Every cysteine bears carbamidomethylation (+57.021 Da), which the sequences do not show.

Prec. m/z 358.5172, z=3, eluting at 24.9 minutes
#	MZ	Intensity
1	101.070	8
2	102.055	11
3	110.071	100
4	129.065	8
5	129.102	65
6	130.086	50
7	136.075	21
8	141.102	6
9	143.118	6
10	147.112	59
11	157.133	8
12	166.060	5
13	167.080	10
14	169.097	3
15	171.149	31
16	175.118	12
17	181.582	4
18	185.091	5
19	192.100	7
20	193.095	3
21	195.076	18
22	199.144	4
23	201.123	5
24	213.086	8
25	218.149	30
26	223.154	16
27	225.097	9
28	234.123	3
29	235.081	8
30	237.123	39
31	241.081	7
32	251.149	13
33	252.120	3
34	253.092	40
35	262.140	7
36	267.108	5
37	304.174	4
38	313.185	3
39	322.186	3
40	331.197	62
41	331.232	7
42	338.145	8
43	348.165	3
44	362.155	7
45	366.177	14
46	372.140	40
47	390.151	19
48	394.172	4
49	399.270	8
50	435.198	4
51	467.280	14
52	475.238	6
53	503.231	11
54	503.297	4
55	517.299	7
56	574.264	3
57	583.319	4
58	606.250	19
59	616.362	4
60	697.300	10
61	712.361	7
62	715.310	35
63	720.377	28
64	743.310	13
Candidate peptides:
1. (-17.03)-QEIHDHIAK (prob. 99%)
PTMs: cyclisation to pyroglutamate on the N-terminus | Molecular formula: C47H72N14O15 | Theoretical neutral mass: 1072.5302 Da | Precursor error: -0.4 ppm | Share of listed intensity explained: 50% | Backbone bonds with an ion: 7 of 8 | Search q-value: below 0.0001 | Source protein: Fructose-bisphosphate aldolase class 1 (fda, A0AA87NQC8) | Residues: 195-203 | Measured neutral mass: 1072.530 Da
Peak identities:
Imm-H: 110.071
y1-18: 129.102
y1: 147.112
y1-17: 130.086
a6: 715.310
y2: 218.149
y6: 720.377
internal HDH: 390.151
b5: 606.250
internal IHD: 366.177
b6: 743.310
internal IHDH: 503.231
Imm-E: 102.055
a2: 213.086
Imm-Q: 101.070
b2: 241.081
y3: 331.232
y2-17: 201.123
y5: 583.319
internal HIA: 322.186

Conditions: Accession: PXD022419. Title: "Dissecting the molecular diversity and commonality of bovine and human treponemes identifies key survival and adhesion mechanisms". The proteins were cleaved with trypsin. MS used: Q Exactive.